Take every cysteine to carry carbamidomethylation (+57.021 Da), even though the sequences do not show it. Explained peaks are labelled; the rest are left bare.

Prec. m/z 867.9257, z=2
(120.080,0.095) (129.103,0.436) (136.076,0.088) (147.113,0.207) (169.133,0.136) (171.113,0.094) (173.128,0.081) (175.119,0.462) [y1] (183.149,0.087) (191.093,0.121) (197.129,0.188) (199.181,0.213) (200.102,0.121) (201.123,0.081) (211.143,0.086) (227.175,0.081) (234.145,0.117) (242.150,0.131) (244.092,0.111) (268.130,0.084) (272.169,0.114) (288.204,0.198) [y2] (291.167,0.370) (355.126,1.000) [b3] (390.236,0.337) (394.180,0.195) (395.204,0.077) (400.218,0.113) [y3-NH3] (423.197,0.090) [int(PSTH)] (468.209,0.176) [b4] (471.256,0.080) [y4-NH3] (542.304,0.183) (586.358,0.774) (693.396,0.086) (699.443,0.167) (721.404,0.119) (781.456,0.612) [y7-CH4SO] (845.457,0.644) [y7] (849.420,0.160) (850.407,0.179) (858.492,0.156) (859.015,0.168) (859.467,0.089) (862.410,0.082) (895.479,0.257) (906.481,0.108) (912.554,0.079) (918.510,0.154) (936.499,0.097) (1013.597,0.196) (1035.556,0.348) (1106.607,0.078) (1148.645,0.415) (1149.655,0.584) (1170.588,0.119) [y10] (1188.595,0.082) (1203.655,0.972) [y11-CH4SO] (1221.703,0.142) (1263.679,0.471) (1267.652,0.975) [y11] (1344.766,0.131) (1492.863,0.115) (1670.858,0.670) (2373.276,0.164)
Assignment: [Gln->pyro-Glu]-QDQLPSTHPIM[Oxidation]AEIR 90%
Mods: cyclisation to pyroglutamate on the N-terminus and oxidation on M11
Chemical formula: C74H119N21O25S
Mass error: -2.2 ppm
Matched intensity: 35%
Backbone bonds with an ion: 6 of 14

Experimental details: The sample under study is from Streptomyces rimosus subsp. rimosus. The proteins were cleaved with trypsin. Spectra were acquired on Q Exactive HF. Charge deconvolution was applied to those fragments whose charge was readable.